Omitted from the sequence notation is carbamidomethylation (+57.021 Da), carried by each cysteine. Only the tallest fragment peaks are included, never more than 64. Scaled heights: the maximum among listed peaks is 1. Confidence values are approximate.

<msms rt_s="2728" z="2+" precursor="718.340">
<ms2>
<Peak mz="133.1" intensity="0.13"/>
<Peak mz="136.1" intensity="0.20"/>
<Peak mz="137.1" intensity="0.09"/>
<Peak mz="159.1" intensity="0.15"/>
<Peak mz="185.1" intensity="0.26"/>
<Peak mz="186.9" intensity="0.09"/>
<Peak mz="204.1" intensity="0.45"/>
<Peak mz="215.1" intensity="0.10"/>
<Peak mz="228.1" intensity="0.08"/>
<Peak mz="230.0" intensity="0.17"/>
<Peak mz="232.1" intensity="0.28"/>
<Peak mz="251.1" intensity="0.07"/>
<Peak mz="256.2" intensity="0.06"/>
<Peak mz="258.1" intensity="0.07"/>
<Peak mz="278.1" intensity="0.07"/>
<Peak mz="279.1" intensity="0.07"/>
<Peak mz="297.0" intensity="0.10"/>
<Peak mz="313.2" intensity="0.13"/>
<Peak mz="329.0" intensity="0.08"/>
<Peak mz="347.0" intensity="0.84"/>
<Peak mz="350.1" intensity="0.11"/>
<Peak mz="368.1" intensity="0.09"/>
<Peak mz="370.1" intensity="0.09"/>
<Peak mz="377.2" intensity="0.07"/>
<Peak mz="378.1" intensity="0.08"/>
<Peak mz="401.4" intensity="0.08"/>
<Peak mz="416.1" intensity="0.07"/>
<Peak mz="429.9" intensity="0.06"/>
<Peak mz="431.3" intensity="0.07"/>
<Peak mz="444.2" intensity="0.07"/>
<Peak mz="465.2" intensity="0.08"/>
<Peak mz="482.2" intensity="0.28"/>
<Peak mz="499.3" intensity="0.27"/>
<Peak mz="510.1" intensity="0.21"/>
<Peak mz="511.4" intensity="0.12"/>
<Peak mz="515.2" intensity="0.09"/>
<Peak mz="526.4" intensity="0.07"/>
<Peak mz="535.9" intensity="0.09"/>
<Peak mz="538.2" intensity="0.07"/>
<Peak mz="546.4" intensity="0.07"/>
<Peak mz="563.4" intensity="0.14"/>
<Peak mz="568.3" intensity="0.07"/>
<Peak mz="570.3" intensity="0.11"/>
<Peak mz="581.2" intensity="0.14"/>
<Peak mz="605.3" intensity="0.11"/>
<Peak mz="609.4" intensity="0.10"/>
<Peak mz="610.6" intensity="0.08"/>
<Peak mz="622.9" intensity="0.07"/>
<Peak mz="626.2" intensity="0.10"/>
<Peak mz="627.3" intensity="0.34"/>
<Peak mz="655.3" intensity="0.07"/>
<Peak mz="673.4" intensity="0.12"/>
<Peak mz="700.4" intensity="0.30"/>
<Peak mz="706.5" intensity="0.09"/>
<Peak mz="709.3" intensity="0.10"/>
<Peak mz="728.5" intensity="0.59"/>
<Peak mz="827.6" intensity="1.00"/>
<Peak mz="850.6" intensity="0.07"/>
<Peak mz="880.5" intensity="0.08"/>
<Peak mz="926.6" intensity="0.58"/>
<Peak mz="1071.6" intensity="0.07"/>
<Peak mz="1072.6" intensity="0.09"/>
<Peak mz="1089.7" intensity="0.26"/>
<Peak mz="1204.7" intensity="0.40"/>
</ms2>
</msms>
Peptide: CADYVVTGAWSAK(+8), high, 99%
PTMs: a heavy SILAC label on K13
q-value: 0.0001
Source protein: Phosphoserine aminotransferase (PSAT1, Q9Y617)
Taxon: Homo sapiens
Precursor neutral mass: 1434.665 Da
Assigned peaks: y(3) +SAK(+8) (313.2), y(4) +W (499.3), y(5) +A (570.3), y(6) +G (627.3), y(7) +T (728.5), y(8) +V (827.6), y(9) +V (926.6), y(10) +Y (1089.7), y(11) +D (1204.7), b(2) +CA (232.1), b(3) +D (347.0), b(4) +Y (510.1), y(10)-H2O (1071.6), y(10)-NH3 (1072.6), b(2)-NH3 (215.1), b(3)-H2O (329.0), a(1) (133.1), a(2) (204.1), a(4) (482.2), a(5) (581.2), y(6)-H2O or b(5) (609.4), precursor-H2O²⁺ (709.3), imm. Y (136.1), imm. W (159.1)

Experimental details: organism=Homo sapiens. Recorded for this sample: strain: HEK293 Flp-In T-REx; material: whole cell lysate; medium: SILAC DMEM high glucose with 10% dialyzed FBS; time: 72 h after siRNA transfection; silac mix: TRABD siRNA versus non-targeting siRNA. The protein sample was treated with trypsin for digestion. Spectra were recorded on Orbitrap Ascend using HCD fragmentation. Fragment tolerance: 0.5 m/z.